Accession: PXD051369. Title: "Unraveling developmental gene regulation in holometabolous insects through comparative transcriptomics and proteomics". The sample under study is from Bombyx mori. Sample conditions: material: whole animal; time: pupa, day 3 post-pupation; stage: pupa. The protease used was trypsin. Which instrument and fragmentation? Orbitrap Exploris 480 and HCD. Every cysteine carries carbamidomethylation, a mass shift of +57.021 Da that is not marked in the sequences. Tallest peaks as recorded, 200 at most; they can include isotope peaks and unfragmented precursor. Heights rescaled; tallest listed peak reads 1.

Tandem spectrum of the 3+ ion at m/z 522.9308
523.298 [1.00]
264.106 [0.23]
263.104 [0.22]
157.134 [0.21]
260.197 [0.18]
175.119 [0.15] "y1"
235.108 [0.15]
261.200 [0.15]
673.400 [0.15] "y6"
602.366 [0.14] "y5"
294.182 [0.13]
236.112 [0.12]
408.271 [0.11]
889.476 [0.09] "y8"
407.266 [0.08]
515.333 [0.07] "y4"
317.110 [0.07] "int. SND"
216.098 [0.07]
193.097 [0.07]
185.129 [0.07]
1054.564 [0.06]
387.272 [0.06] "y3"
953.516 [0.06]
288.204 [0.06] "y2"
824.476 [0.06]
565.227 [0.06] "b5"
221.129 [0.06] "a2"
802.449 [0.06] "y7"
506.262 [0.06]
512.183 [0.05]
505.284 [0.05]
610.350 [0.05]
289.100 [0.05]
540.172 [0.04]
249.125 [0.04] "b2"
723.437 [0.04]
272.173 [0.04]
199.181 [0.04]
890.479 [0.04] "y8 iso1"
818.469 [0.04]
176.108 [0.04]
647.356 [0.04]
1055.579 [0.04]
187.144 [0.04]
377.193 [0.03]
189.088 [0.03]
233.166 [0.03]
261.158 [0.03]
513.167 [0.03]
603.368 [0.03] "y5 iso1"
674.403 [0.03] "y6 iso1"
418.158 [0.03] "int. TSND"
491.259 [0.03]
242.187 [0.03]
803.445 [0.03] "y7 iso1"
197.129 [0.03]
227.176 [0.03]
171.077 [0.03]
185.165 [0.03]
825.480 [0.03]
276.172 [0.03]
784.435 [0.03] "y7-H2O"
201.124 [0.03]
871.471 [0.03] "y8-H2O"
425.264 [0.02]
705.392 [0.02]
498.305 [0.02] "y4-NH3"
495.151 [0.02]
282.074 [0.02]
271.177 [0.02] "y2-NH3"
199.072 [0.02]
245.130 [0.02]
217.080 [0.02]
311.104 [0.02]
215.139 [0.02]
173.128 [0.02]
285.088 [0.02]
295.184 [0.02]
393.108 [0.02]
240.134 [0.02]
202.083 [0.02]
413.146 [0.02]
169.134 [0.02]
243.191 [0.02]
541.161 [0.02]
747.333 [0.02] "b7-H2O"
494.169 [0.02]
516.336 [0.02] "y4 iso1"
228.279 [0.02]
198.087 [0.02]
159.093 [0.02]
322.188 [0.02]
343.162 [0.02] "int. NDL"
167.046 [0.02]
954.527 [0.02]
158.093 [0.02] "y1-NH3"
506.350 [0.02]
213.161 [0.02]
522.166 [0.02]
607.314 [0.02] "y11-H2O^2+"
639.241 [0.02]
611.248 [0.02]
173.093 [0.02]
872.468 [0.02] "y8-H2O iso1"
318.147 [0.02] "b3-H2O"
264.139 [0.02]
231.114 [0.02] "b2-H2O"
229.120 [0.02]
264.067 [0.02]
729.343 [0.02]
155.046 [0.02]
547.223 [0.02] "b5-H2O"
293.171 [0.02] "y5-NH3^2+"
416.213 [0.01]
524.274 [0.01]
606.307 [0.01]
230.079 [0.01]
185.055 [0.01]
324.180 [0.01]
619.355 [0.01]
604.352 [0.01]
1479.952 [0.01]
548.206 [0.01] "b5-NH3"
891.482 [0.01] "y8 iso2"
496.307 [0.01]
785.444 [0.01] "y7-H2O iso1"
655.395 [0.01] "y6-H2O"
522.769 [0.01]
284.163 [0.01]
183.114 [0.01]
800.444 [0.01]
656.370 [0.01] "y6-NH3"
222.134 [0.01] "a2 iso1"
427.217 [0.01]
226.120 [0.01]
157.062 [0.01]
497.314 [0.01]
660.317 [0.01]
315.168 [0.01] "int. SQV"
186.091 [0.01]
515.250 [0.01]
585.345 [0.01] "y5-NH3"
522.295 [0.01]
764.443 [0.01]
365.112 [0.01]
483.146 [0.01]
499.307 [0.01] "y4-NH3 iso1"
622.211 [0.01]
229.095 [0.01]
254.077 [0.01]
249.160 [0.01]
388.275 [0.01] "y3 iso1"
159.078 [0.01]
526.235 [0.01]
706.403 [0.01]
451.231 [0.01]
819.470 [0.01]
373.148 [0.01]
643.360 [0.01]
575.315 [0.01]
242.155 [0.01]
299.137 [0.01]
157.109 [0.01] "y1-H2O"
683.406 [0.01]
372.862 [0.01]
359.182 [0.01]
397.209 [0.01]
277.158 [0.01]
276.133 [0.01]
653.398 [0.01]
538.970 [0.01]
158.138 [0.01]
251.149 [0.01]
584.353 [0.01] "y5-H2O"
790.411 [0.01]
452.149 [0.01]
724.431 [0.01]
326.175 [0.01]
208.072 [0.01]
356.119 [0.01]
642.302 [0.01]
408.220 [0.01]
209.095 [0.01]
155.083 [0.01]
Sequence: FTSNDLSEASQVLR, probability 99%
Elemental formula: C66H107N19O25 | Error: +1.3 ppm | Intensity explained: 23% | Cleavages seen: 10 of 13 | Precursor neutral mass: 1565.771 Da
Probably co-isolated: ALAGSLTETLNAHLR [z=3] - b2 185.129, y3 425.264, y7 824.476, y8 953.516, y9 1054.564